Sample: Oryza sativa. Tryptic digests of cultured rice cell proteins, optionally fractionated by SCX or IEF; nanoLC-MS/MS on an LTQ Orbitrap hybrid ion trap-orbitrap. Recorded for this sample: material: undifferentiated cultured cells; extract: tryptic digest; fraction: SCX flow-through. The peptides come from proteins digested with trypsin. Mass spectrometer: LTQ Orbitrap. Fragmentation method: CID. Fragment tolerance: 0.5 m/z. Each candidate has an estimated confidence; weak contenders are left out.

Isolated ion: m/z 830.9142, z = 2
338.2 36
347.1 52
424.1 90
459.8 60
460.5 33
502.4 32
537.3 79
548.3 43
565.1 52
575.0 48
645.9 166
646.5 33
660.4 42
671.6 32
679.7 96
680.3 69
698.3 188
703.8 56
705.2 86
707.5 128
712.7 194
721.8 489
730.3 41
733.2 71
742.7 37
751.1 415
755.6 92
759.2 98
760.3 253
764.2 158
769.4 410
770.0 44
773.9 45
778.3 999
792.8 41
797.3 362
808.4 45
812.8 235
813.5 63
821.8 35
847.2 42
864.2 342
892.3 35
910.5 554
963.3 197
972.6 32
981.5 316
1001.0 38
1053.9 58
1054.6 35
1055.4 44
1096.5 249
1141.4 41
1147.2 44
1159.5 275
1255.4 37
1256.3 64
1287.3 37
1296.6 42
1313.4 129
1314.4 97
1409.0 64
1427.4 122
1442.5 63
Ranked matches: {"GGSTAKPVVIADC[+57.0215]GQ[+0.9840]LS": "90%"}
Monoisotopic mass: 1659.8138 Da; Error: +0.0 ppm; Matched intensity: 68%; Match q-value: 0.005; Protein's organism: Oryza sativa
Fragment assignments:
- 778.3: b16^2
- 910.5: b10
- 721.8: b15^2
- 751.1: y7
- 769.4: a9 or b16-18^2
- 797.3: b9
- 864.2: y8
- 981.5: b11
- 1159.5: y11
- 1096.5: b12
- 963.3: y9
- 712.7: b15-18^2
- 698.3: b8
- 1313.4: b14
- 1314.4: b14 iso1
- 679.7: y13^2
- 733.2: y7-18
- 1442.5: b15
- 565.1: y5
- 773.9: y15^2
- 847.2: y8-17
- 1296.6: b14-17
- 730.3: y14^2
- 1141.4: y11-18
- 821.8: parent-18^2